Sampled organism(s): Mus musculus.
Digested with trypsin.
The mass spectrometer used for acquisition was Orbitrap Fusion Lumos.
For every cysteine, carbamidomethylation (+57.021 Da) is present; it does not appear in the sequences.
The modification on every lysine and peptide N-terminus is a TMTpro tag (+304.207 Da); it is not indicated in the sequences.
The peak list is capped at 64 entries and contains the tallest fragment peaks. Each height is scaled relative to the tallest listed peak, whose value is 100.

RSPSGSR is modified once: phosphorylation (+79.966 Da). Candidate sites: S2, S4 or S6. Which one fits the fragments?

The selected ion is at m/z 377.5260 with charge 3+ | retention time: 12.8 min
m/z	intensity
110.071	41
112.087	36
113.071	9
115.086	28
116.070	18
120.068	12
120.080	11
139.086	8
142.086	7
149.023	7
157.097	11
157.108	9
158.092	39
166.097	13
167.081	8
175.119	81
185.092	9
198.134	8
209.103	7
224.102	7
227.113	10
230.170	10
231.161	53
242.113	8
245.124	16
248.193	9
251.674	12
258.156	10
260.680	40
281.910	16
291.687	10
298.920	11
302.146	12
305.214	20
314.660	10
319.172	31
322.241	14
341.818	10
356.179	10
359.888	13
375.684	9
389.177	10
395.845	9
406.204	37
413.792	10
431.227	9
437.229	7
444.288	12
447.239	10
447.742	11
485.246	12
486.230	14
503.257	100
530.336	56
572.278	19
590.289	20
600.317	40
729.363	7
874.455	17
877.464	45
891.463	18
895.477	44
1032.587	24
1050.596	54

S2 bears the modification, and the peptide is RS(ph)PSGSR. Take b2^2 at 314.660, y4 at 406.204 and y5 at 503.257: this evidence fits S2 and not S4. Ion(s) y3 at 319.172, y4 at 406.204 and y5 at 503.257: match for S2, no match for S6.

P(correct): 99%
Peak labels: immonium R-NH3 (112.09), int PS-CO (157.10), y1-H2O (157.11), y1-NH3 (158.09), int PS-H2O (167.08), y1 (175.12), int PS (185.09), int PSG-H2O (224.10), b1^2 (231.16), int PSG (242.11), y2-NH3 (245.12), y3-NH3 (302.15), intact tag (305.21), b2^2 (314.66), y3 (319.17), y4-NH3 (389.18), y4 (406.20), y5-H2O (485.25), y5-NH3 (486.23), y5 (503.26), b2-H3PO4 (530.34), y6-H3PO4 (572.28), a2 (600.32)